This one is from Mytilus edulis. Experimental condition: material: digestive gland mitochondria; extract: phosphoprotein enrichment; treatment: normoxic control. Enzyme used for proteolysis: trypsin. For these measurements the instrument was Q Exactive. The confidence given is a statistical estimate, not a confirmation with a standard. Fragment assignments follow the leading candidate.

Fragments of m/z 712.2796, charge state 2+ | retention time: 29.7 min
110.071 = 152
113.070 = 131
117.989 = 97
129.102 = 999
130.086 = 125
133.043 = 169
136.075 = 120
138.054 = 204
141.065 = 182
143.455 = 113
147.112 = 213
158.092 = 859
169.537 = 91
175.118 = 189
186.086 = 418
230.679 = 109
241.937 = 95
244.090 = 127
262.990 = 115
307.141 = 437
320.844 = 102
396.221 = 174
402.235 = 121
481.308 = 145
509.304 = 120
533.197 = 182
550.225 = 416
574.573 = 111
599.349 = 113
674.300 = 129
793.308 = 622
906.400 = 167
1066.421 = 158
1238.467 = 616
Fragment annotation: 147.11 [y1] | 307.14 [y2] | 550.23 [y4] | 793.31 [y6] | 906.40 [y7] | 1066.42 [y8] | 1238.47 [y10] | 186.09 [b2] | 129.10 [y1-H2O] | 130.09 [y1-NH3] | 533.20 [y4-NH3] | 158.09 [a2] | 244.09 [int NE] | 133.04 [imm. C(cam)]
Peptide: NAGDC(cam)LNENEC(cam)K
How sure: 0.99
Chemical formula: C53H86N18O24S2
Error: -4.0 ppm
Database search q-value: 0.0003
From protein: Leucine-rich repeat-containing protein 59 (MEDL_29533, A0A8S3SCM0)
Location: 122-133
Taxon: Mytilus edulis